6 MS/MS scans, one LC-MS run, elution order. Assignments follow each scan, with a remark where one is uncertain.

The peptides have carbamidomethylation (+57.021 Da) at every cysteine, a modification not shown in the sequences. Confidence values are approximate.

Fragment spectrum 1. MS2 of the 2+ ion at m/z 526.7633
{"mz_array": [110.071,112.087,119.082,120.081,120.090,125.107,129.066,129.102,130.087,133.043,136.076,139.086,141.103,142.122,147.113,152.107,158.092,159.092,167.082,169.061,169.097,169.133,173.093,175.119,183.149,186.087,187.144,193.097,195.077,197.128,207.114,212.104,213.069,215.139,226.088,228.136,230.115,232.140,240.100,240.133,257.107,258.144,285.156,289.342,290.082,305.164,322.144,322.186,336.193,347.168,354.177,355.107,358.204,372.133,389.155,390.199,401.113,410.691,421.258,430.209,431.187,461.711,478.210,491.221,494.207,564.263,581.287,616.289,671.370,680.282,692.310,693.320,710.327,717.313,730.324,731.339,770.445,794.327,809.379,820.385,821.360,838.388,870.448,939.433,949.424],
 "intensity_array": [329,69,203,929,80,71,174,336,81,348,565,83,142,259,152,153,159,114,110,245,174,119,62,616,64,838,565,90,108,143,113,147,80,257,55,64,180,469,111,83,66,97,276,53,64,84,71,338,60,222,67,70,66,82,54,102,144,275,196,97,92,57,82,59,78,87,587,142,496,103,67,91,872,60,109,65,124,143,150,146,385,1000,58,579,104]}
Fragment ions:
ion	m/z
y1	175.119
y2	322.186
y3	421.258
y4	581.287
y5	710.327
y6	838.388
y7	939.433
b2	215.139
b6	731.339
y1-NH3	158.092
y2-NH3	305.164
y4-NH3	564.263
y5-H2O	692.310
y6-H2O	820.385
y6-NH3	821.360
y6-H2O(2+)	410.691
y7-NH3(2+)	461.711
b2-H2O	197.128
a2	187.144
internal-TQ-H2O	212.104
internal-TQ	230.115
internal-EC	290.082
immonium R-NH3	112.087
immonium F	120.081
immonium C(cam)	133.043
Best match: LTQECVFR
Assignment confidence: high, 99%
Other possibilities: none close
Modified residues: only the fixed ones; Precursor mass error: -0.0 ppm; Backbone bonds with an ion: 7 of 7; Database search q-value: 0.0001

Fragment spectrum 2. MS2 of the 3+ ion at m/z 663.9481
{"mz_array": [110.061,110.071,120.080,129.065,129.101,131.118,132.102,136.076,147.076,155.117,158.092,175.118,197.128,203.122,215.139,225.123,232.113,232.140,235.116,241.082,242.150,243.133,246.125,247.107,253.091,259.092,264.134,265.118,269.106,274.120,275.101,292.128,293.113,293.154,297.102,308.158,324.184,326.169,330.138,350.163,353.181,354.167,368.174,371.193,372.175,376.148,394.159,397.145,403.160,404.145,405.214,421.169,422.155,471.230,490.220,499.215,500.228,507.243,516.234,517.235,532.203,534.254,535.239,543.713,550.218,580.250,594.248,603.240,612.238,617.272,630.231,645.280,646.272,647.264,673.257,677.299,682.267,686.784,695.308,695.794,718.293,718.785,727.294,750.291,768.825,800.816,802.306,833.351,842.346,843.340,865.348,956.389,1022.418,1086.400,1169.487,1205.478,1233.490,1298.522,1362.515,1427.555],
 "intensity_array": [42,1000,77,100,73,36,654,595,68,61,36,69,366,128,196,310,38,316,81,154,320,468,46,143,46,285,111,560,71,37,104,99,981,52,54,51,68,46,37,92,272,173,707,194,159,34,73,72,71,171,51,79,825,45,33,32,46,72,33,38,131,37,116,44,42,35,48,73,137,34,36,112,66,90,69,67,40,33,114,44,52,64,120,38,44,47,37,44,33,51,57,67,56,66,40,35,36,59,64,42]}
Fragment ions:
ion	m/z
y1	132.102
b3	368.174
b6	695.308
b7	842.346
b8	956.389
b13(2+)	727.294
b14(2+)	800.816
b15(2+)	865.348
y2-H2O	243.133
y3-H2O	372.175
b3-H2O	350.163
b6-H2O	677.299
b13-H2O(2+)	718.293
b13-NH3(2+)	718.785
a2	203.122
internal-SGHD	397.145
immonium H	110.071
immonium F	120.080
Best match: VMHPETM(ox)NTSGHDFEEL
Assignment confidence: high, 99%
Other possibilities: none close
Modified residues: oxidation on M7; Precursor mass error: -1.0 ppm; Backbone bonds with an ion: 8 of 16; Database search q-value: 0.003

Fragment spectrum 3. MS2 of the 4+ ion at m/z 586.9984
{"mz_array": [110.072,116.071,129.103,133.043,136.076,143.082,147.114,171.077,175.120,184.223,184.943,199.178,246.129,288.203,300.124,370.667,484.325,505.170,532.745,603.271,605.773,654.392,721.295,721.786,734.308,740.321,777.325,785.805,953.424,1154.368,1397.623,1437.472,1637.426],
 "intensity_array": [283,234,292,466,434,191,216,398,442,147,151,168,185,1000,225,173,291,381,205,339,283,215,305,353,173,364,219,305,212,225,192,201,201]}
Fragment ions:
ion	m/z
y1	175.120
y5	603.271
y6	740.321
y6(2+)	370.667
y8	953.424
y10(2+)	605.773
b4	505.170
y9-NH3(2+)	532.745
immonium H	110.072
immonium C(cam)	133.043
Best match: TCQDIDECLEQNVHCGPNR
Assignment confidence: fairly high, 90%
Other possibilities: none close
Modified residues: only the fixed ones; Precursor mass error: +0.6 ppm; Backbone bonds with an ion: 6 of 18; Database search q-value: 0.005

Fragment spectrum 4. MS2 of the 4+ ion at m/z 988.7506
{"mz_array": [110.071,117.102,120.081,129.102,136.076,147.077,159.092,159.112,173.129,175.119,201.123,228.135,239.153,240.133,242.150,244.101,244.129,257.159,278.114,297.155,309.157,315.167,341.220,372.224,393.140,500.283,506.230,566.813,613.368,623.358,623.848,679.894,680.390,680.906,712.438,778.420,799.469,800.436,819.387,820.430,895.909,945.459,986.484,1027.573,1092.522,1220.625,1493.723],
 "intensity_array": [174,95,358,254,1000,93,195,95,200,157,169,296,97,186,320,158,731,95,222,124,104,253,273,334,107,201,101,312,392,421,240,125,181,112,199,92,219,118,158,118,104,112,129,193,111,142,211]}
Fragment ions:
ion	m/z
y1	147.077
y2	244.129
y3	372.224
y4	500.283
y5	613.368
y6	712.438
y7	799.469
y9	1027.573
b2	228.135
b3	315.167
b3-H2O	297.155
b18-H2O(2+)	1092.522
internal-SI-CO	173.129
internal-SI	201.123
internal-LQ	242.150
internal-QK	257.159
internal-NY	278.114
internal-LLN	341.220
internal-YND	393.140
immonium F	120.081
immonium Y	136.076
Best match: VQSINYNPFDQKLYVYNDGYLLNYDLSVLQKPQ
Assignment confidence: fairly high, 90%
Other possibilities: none close
Modified residues: none; Precursor mass error: +0.1 ppm; Backbone bonds with an ion: 10 of 32; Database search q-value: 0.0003

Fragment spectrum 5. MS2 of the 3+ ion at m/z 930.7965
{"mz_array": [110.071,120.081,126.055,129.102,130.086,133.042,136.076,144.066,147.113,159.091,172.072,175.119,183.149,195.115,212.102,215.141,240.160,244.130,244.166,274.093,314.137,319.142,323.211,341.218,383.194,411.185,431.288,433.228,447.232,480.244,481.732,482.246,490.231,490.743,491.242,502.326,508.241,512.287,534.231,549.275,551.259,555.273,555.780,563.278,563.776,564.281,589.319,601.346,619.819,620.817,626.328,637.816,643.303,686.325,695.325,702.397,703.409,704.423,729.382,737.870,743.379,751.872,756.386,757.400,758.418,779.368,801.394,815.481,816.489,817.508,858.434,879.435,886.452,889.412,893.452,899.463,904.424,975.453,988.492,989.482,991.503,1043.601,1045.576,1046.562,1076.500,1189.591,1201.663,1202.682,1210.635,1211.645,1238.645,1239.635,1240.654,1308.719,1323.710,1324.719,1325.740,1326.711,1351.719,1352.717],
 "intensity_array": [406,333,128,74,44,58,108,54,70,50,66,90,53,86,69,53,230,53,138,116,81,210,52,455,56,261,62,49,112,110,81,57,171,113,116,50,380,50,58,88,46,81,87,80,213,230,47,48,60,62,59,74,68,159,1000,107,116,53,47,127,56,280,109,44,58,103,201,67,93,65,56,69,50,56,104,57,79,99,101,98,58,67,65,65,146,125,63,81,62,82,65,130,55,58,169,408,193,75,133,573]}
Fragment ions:
ion	m/z
y1	147.113
y2	244.166
y3	341.218
y5	512.287
y6	626.328
y8	904.424
y9	975.453
y10	1076.500
y11	1189.591
b5	643.303
b6	756.386
b7	893.452
b7(2+)	447.232
b8(2+)	490.743
b9(2+)	564.281
b10(2+)	637.816
b11(2+)	695.325
b12(2+)	751.872
b13(2+)	801.394
y1-H2O	129.102
y1-NH3	130.086
y3-H2O	323.211
b8-H2O(2+)	481.732
b9-H2O(2+)	555.273
b11-H2O(2+)	686.325
b15-H2O(2+)	899.463
a2	215.141
immonium H	110.071
immonium F	120.081
immonium Y	136.076
b8(2+)+i	491.242
b9-H2O(2+)+i	555.780
Best match: ELDREIHSFFDLVLTAYDNGNPPK
Assignment confidence: high, 99%
Other possibilities: none close
Modified residues: none; Precursor mass error: +0.6 ppm; Backbone bonds with an ion: 17 of 23; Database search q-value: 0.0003

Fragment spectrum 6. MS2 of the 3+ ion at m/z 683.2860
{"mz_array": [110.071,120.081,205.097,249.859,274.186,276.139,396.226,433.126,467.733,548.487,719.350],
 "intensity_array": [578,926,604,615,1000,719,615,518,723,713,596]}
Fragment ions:
ion	m/z
y2	274.186
y6	719.350
b2	205.097
b3	276.139
immonium F	120.081
Best match: GFAVTGCTCGSACGSWDVR
Assignment confidence: low, 60%
Other possibilities: something else - low, 40%

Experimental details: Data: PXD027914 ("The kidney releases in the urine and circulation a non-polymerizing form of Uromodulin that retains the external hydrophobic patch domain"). This sample is of Homo sapiens origin. Sample conditions: material: urine; method: Orbitrap Exploris 480, FAIMS 3 compensation voltages, 180 min gradient. Enzymatic digestion was performed using trypsin. Fragmentation mode: HCD.